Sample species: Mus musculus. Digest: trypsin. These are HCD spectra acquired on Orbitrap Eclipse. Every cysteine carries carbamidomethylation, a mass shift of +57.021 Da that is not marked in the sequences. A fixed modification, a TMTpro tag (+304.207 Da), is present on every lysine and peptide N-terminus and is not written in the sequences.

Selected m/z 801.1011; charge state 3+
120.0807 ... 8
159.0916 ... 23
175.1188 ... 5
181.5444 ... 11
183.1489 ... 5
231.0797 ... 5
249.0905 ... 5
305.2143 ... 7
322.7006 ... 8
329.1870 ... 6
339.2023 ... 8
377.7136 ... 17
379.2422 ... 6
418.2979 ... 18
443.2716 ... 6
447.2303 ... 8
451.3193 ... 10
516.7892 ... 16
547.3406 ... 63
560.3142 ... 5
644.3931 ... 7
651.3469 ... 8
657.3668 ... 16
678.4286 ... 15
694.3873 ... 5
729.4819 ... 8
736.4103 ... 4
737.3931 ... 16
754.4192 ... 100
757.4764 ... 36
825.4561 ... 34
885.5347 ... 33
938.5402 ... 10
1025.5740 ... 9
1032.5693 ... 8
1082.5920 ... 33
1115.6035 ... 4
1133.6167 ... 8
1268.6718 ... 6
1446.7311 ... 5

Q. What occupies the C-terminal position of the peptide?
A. Residue: arginine (R).

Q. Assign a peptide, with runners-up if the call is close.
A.
1) LEPLQM(ox)TWGSLAPPLGNTR - 99%

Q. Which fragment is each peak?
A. 175.1188 = y1; 447.2303 = y4; 560.3142 = y5; 657.3668 = y6; 329.1870 = y6^2; 754.4192 = y7; 377.7136 = y7^2; 825.4561 = y8; 938.5402 = y9; 1025.5740 = y10; 1082.5920 = y11; 1268.6718 = y12; 418.2979 = b1; 547.3406 = b2; 644.3931 = b3; 757.4764 = b4; 885.5347 = b5; 1032.5693 = b6; 1133.6167 = b7; 736.4103 = y7-H2O; 737.3931 = y7-NH3; 1115.6035 = b7-H2O; 1446.7311 = b10-NH3; 729.4819 = a4; 231.0797 = M(ox)T-H2O internal; 249.0905 = M(ox)T internal; 339.2023 = PLQ internal; 159.0916 = W immonium; 305.2143 = cleaved tag

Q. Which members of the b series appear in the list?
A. b1, b2, b3, b4, b5, b6 and b7.

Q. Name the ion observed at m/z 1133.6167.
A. That's b7 at m/z 1133.6167, in other words the first 7 residues (LEPLQMT), charge 1+.

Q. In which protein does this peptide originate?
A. Serine/threonine-protein phosphatase 6 regulatory subunit 1 (Ppp6r1, Q7TSI3), residues 337 to 355.

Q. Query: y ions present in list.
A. y1, y4, y5, y6, y7, y8, y9, y10, y11 and y12.